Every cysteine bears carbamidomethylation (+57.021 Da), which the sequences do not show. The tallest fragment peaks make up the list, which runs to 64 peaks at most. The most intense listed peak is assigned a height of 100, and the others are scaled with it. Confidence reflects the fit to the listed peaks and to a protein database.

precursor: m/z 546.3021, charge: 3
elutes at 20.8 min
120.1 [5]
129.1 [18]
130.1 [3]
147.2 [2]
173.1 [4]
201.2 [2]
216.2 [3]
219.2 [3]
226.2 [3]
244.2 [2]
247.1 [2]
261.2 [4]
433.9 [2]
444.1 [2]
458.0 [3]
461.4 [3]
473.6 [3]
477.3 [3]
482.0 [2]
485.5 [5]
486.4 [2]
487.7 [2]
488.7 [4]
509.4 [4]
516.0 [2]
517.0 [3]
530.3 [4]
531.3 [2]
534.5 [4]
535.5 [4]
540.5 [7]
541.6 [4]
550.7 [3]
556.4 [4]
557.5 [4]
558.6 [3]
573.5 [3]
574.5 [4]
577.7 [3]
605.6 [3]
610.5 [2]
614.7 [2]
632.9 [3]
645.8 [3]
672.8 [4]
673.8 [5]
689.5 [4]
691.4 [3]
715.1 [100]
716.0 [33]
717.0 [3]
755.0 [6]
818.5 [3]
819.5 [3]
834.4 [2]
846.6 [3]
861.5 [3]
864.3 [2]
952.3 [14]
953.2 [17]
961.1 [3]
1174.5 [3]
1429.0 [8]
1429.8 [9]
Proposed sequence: KFQSISKEDISLNK [uncertain, 50%] / KFQSISKEDLSLNK [uncertain, 50%]
Leucine and isoleucine cannot be told apart here.
Annotated peaks (first sequence): 120.1 imm. F; 129.1 y1-H2O; 147.2 y1; 261.2 y2; 461.4 y4; 556.4 y5-H2O; 557.5 y5-NH3; 574.5 y5; 689.5 y6; 691.4 b6; 755.0 y13^2; 818.5 y7

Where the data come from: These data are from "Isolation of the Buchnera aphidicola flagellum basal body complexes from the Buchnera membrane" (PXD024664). This one is from Buchnera aphidicola str. APS (Acyrthosiphon pisum). Buchnera cells isolated from pea aphids, lysed (lysozyme, EDTA, Triton, DNase), pH 10, 5000g spins, 30,000g pellet in TET buffer; SDS-PAGE bands excised; C18 nanoLC-MS/MS on Orbitrap Fusion, HCD; SEQUEST/Proteome Discoverer. Sample details: strain: APS (symbiont of Acyrthosiphon pisum); material: Buchnera cells isolated from pea aphids; host: Acyrthosiphon pisum line LSR1, 4th instar. Peptides were produced with trypsin as the protease. The experiment used Orbitrap Fusion as its mass spectrometer. Expect fragment mass errors of up to 0.5 m/z.